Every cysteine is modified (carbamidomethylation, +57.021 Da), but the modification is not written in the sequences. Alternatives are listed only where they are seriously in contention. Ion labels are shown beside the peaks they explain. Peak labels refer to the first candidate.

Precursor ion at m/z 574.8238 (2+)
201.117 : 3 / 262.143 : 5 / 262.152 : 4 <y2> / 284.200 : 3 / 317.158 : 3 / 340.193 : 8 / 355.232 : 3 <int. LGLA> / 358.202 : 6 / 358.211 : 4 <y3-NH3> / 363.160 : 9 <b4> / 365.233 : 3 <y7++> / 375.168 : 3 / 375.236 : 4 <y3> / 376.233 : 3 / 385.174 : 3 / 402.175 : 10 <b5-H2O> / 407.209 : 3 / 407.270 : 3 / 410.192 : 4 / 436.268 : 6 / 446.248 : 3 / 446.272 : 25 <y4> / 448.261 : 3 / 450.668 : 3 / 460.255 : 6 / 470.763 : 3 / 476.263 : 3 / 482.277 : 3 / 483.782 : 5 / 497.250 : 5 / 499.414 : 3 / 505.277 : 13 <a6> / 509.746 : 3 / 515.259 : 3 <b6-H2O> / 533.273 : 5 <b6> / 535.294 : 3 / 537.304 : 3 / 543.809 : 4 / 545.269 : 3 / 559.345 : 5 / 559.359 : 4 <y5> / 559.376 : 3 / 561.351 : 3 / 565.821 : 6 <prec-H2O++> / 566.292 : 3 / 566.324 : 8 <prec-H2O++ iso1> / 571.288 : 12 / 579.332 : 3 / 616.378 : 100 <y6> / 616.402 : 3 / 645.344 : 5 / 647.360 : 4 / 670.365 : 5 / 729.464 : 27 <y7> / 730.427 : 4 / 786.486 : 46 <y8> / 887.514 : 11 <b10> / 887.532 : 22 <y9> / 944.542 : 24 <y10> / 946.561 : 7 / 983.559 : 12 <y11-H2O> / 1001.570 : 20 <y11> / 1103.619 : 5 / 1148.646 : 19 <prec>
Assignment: FGGTGLGLAISR
Conf.: 99%
Modifications: none; Molecular formula: C51H85N15O15; Precursor mass error: -1.7 ppm; Explained intensity: 70%; Bonds covered: 10 of 11; Order taken from the database: S11-R12

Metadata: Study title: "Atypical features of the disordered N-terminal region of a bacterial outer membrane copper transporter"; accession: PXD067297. This sample is of Caulobacter vibrioides NA1000 origin. Recorded for this sample: strain: NA1000; medium: PYE. For digestion, trypsin was used. Instrument for these spectra: timsTOF Pro.